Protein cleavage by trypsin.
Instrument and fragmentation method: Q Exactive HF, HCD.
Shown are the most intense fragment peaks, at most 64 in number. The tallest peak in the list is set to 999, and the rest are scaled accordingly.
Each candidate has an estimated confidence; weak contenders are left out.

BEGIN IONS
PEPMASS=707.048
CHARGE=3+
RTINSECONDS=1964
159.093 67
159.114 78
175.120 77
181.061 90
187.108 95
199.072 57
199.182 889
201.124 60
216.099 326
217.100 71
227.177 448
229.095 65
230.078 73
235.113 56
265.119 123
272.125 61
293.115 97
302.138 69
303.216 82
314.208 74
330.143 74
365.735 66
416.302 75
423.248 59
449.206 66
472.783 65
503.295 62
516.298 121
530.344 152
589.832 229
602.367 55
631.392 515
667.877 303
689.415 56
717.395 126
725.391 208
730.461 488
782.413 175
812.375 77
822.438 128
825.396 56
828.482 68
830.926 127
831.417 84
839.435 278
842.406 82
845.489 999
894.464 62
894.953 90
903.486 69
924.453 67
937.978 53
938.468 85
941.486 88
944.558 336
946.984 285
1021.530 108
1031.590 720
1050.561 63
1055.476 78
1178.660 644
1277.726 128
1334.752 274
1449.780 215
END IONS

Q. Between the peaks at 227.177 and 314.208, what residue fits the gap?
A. A gap of 87.031 fits serine (S), residue mass 87.032.

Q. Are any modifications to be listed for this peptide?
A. Yes (deamidation on N7).

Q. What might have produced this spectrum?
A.
1. ILSQNNN(+0.98)GVFSVDVTNLRK, 99%

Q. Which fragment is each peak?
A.
SV-CO internal 159.114
SV internal 187.108
a2 199.182
LS internal 201.124
SQ internal 216.099
SQ internal 13C 217.100
b2 227.177
NN internal 229.095
NN(+0.98) internal 230.078
N(+0.98)GV internal 272.125
SVD internal 302.138
y2 303.216
b3 314.208
SQN internal 330.143
y6(2+) 365.735
y3 416.302
y7(2+) 423.248
FSVD internal 449.206
y8(2+) 472.783
y9(2+) 516.298
y4 530.344
y10(2+) 589.832
y5 631.392
y12(2+) 667.877
y13(2+) 725.391
y6 730.461
y14(2+) 782.413
y15-NH3(2+) 830.926
y15(2+) 839.435
b8 842.406
y7 845.489
y16-H2O(2+) 894.464
y16-NH3(2+) 894.953
b9-NH3 924.453
y17-H2O(2+) 937.978
y17-NH3(2+) 938.468
y8 944.558
y17(2+) 946.984
y9 1031.590
y10 1178.660
y11 1277.726
y12 1334.752
y13 1449.780

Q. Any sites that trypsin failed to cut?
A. Yes, 1; the enzyme did not cut after R18.

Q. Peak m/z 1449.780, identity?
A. The peak at m/z 1449.780 comes from y13, that is, the last 13 residues (NGVFSVDVTNLRK), charge 1+.

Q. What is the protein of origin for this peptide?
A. Polymeric immunoglobulin receptor (PIGR, A0A9L0T780), residues 398 to 416.